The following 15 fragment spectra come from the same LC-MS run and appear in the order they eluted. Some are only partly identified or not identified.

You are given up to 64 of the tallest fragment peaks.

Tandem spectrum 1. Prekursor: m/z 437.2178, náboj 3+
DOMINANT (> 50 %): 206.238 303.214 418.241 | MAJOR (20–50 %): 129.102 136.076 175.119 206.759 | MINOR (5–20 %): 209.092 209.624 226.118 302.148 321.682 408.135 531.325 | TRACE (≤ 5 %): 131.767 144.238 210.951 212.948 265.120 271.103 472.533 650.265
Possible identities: no confident match

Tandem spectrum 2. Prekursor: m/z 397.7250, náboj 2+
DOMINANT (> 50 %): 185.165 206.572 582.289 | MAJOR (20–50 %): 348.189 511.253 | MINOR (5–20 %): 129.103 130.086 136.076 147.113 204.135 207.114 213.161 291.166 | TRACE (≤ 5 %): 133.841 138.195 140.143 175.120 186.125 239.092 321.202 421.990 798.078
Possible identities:
#1 VIAYGSGK (confidence 99%)
Precursor mass error: +2.6 ppm; Residues whose order the peaks leave open: V1-I2
Assignments: 147.113 (y1) | 204.135 (y2) | 291.166 (y3) | 348.189 (y4) | 511.253 (y5) | 582.289 (y6) | 213.161 (b2) | 129.103 (y1-H2O) | 130.086 (y1-NH3) | 186.125 (y2-H2O) | 185.165 (a2) | 136.076 (Y immonium)

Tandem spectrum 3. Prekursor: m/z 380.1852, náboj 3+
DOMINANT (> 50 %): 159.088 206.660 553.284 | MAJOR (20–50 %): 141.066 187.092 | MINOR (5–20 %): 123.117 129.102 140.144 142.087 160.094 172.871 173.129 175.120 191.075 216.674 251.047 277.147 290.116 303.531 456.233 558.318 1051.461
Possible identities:
#1 ADVGGWPGHSR (confidence 90%)
Precursor mass error: +1.9 ppm; Taxon: Pyrococcus furiosus; Residues whose order the peaks leave open: A1-W6, G8-S10
Assignments: 175.120 (y1) | 456.233 (y4) | 553.284 (y5) | 277.147 (y5^2)

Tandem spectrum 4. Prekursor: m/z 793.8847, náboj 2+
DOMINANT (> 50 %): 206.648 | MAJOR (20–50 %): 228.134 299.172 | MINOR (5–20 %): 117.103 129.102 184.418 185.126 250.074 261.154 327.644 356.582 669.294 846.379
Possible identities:
#1 VQALEEANNDLENK (confidence 80%)
#2 anything else (confidence 20%)
Assignments: 261.154 (y2) | 846.379 (y7) | 228.134 (b2) | 299.172 (b3) | 129.102 (y1-H2O)

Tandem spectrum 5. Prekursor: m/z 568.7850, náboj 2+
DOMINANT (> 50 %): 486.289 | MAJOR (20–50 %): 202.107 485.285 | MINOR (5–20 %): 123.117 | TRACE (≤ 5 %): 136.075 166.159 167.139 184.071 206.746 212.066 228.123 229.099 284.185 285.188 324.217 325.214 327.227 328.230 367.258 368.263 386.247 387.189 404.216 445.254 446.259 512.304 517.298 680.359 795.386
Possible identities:
#1 NNLDYLQEK (confidence 90%)
Precursor mass error: +4.0 ppm; Taxon: Pyrococcus furiosus; Residues whose order the peaks leave open: N1-L3, Q7-K9
Assignments: 404.216 (y3) | 517.298 (y4) | 680.359 (y5) | 795.386 (y6) | 387.189 (y3-NH3) | 212.066 (b2-NH3) | 136.075 (Y immonium)

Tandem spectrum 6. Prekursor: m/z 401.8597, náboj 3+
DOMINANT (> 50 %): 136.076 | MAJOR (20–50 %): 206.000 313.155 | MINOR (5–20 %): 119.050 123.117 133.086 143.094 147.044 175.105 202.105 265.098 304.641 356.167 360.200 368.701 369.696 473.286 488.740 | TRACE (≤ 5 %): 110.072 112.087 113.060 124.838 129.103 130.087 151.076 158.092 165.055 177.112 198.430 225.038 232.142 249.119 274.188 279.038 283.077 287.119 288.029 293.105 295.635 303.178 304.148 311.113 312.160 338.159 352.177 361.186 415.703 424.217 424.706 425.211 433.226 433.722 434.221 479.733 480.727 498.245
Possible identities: none found

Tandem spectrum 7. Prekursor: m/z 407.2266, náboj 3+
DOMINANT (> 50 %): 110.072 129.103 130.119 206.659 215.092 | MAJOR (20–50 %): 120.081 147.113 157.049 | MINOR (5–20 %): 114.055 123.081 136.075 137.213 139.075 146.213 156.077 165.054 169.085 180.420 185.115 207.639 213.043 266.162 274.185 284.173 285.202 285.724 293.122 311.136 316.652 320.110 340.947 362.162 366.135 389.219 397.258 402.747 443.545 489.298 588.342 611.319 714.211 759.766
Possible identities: unknown

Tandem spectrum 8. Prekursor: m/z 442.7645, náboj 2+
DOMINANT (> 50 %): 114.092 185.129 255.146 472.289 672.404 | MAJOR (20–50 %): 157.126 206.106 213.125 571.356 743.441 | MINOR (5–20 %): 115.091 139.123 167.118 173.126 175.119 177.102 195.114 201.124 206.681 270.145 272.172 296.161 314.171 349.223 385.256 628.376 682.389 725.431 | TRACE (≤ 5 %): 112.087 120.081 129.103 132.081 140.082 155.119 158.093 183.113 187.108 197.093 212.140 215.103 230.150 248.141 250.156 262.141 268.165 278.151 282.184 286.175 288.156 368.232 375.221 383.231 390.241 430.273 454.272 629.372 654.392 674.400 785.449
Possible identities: unknown

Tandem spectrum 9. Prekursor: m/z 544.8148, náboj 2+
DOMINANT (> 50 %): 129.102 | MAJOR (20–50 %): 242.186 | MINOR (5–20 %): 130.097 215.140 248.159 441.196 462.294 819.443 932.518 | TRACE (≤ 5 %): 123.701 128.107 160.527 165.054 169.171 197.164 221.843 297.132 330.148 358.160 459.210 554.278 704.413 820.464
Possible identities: not identified

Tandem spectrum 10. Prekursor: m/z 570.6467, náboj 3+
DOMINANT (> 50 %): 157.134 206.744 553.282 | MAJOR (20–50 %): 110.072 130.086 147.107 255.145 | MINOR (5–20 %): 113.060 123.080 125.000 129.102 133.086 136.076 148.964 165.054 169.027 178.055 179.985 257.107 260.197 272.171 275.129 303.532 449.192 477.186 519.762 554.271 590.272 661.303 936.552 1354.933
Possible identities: unassigned

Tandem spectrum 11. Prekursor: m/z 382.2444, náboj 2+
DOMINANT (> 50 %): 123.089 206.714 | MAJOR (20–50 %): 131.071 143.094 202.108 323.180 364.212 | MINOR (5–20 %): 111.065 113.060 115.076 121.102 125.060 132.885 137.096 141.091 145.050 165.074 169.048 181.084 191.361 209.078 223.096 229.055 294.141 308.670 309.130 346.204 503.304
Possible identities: no reliable match

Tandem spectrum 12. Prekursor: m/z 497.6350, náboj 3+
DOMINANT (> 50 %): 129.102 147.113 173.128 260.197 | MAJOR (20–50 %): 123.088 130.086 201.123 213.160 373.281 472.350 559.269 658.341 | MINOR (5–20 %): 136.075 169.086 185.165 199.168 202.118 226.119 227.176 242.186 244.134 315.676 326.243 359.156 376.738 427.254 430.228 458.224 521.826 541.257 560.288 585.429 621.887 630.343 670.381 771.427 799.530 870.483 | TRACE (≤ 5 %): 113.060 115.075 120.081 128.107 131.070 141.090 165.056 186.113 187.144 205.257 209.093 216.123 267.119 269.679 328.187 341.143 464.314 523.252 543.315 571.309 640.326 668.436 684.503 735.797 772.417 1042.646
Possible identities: none found

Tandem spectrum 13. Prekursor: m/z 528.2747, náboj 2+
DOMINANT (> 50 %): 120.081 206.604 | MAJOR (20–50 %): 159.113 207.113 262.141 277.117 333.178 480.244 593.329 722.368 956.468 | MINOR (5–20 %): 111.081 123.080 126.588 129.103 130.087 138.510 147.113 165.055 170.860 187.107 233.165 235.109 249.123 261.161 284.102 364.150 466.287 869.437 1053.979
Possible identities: no peptide assigned

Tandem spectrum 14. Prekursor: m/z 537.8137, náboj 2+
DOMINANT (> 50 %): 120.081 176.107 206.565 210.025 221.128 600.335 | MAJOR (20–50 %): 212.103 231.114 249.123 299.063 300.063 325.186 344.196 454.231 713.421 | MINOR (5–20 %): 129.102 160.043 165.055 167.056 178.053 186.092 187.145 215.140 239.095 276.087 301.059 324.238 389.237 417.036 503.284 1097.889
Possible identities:
#1 FTIIPNLEK (confidence 99%)
Precursor mass error: +0.7 ppm; Taxon: Pyrococcus furiosus; Residues whose order the peaks leave open: F1-T2, L7-K9
Assignments: 389.237 (y3) | 503.284 (y4) | 600.335 (y5) | 713.421 (y6) | 249.123 (b2) | 129.102 (y1-H2O) | 231.114 (b2-H2O) | 344.196 (b3-H2O) | 221.128 (a2) | 187.145 (internal TI-CO) | 212.103 (internal PN) | 215.140 (internal TI) | 325.186 (internal IPN) | 454.231 (internal PNLE) | 120.081 (F immonium)

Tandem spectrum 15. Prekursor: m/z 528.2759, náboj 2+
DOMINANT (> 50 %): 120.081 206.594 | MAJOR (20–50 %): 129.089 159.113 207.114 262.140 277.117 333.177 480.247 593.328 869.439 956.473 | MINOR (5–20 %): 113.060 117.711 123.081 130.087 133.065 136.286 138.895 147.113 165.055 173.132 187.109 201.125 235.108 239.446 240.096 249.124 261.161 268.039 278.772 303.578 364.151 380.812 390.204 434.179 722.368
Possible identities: unassigned

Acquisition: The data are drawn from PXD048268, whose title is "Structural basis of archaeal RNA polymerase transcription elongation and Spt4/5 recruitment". Sample source (organism): Pyrococcus furiosus. His-tag pulldown on MagneHis beads from lysed cells, acetone precipitation, SDS-PAGE with 23 gel slices, in-gel trypsin digestion, C18 nanoLC, Q Exactive HF DDA Top30; Mascot-merged results per lane. The sample: strain: HisOnly; material: His-tag affinity eluate from cell lysate; genotype: plasmid expressing 6xHis-tag only; treatment: pulldown bait: His-tag only (control); time: 12 hours growth; medium: half-strength SME with yeast extract, peptone, pyruvate; setting: 95 °C, anaerobic. The protease here was trypsin. Analysis was carried out on Q Exactive HF.